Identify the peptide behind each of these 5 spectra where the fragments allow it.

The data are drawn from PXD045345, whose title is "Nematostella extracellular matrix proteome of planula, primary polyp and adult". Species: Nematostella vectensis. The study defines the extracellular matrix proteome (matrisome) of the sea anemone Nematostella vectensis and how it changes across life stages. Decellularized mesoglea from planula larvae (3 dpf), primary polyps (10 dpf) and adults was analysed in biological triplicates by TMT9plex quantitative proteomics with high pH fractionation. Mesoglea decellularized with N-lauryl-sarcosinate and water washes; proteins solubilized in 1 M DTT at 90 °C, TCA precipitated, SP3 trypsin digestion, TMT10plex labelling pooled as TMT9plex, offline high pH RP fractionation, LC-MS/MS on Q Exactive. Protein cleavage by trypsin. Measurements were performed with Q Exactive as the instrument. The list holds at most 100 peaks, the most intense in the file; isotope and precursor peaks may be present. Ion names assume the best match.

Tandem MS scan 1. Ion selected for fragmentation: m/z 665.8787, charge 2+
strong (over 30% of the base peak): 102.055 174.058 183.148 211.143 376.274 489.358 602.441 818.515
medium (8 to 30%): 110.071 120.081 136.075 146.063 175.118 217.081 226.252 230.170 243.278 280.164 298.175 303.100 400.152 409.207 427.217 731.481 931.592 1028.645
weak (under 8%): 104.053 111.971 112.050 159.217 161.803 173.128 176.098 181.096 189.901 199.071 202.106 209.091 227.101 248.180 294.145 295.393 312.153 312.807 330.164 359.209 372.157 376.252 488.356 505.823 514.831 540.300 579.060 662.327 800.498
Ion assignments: 376.274 y(1) +K(tmt), 489.358 y(2) +L, 602.441 y(3) +I, 731.481 y(4) +E, 818.515 y(5) +S, 931.592 y(6) +I, 1028.645 y(7) +P, 514.831 y(7)++, 174.058 b(1) +(ac)-M, 303.100 b(2) +E, 400.152 b(3) +P, 800.498 y(5)-H2O, 505.823 y(7)-H2O++, 146.063 a(1), 372.157 a(3), 183.148 int. PI-CO, 199.071 int. SE-H2O, 209.091 int. EP-H2O, 211.143 int. PI, 217.081 int. SE, 227.101 int. EP, 280.164 int. PIS-H2O, 298.175 int. PIS, 312.153 int. ISE-H2O, 330.164 int. ISE, 427.217 int. EPIS, 540.300 int. PISEI, 102.055 imm(E), 104.053 imm(M), 230.170 tag ion
Candidates, best first:
- (ac)-MEPISEILK(tmt) (confidence 0.99)
Molecular formula: C57[13C]4H104N11[15N]O18S
Error: +0.9 ppm
Explained intensity: 83%

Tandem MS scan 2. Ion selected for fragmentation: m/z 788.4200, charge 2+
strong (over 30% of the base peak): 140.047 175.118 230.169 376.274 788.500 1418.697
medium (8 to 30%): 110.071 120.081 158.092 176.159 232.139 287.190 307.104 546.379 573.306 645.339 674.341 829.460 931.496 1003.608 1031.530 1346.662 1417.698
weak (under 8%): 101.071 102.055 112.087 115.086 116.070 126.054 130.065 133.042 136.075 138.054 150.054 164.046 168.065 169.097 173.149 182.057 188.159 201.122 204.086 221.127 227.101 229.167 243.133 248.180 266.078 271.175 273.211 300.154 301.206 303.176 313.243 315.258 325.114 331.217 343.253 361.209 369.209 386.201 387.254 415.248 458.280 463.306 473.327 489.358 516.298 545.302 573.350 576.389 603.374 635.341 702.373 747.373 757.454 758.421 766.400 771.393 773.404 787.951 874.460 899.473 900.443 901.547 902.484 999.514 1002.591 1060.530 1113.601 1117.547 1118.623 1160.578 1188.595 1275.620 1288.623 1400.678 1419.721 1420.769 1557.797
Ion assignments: 175.118 y(1) +R, 545.302 y(4) +EQL, 674.341 y(5) +E, 874.460 y(7) +SI, 1060.530 y(8) +W, 287.190 b(1) +(tmt)-G, 415.248 b(2) +Q, 516.298 b(3) +T, 702.373 b(4) +W, 902.484 b(6) +SI, 1031.530 b(7) +E, 1160.578 b(8) +E, 1288.623 b(9) +Q, 158.092 y(1)-NH3, 271.175 y(2)-NH3, 771.393 b(5)-H2O, 387.254 a(2), 101.071 imm(Q), 102.055 imm(E), 112.087 imm(R-NH3), 230.169 tag ion
Candidates, best first:
- (tmt)-GQTWSIEEQLR (confidence 0.95)
Molecular formula: C66[13C]4H111N18[15N]O22
Error: -0.1 ppm
Explained intensity: 28%

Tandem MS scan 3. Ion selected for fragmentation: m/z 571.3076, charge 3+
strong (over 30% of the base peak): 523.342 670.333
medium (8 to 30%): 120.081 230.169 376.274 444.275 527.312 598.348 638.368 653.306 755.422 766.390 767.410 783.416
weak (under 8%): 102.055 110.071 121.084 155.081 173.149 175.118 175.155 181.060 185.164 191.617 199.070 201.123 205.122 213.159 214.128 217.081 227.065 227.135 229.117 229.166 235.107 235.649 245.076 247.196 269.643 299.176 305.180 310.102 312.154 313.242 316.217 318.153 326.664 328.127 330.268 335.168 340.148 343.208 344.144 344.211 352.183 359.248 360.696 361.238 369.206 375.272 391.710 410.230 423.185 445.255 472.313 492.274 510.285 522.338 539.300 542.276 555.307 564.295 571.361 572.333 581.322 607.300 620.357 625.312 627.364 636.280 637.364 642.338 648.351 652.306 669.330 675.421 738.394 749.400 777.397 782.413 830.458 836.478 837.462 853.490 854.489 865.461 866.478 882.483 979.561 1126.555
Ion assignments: none made
Candidates, best first: no reliable match

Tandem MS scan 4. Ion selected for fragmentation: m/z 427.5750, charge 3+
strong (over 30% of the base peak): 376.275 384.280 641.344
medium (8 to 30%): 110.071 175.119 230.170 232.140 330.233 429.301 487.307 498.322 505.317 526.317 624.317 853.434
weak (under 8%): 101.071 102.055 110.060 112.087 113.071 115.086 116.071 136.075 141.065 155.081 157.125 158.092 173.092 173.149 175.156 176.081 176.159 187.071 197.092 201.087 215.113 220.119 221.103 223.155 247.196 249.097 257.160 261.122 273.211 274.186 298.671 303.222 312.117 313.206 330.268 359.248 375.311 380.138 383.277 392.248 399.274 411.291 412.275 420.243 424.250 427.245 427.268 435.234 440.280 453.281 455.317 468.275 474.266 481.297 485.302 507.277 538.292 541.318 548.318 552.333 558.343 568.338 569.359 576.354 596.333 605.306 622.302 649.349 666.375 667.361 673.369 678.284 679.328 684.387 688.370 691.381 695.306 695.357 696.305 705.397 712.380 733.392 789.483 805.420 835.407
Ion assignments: 175.119 y(1) +R, 435.234 y(3) +PY, 548.318 y(4) +I, 468.275 b(2) +(tmt)-TH, 596.333 b(3) +Q, 298.671 b(3)++, 733.392 b(4) +H, 158.092 y(1)-NH3, 303.222 a(1), 440.280 a(2), 568.338 a(3), 705.397 a(4), 101.071 imm(Q), 110.071 imm(H), 112.087 imm(R-NH3), 136.075 imm(Y), 230.170 tag ion
Candidates, best first:
- (tmt)-THQHIPYR (confidence 0.50)
- other (confidence 0.50)

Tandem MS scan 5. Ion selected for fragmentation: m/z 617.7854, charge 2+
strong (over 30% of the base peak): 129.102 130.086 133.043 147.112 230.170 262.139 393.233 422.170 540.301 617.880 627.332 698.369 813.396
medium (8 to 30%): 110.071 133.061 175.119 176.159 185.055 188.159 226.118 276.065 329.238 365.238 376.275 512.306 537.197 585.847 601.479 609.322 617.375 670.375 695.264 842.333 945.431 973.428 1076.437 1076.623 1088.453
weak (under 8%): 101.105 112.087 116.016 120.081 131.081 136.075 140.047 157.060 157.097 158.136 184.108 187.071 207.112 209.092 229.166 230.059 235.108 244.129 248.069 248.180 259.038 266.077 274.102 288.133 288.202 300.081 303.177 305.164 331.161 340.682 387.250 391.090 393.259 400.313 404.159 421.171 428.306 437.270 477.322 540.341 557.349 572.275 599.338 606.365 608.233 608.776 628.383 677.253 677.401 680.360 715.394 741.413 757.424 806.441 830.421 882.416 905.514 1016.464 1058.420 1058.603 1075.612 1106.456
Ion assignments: none made
Candidates, best first: unknown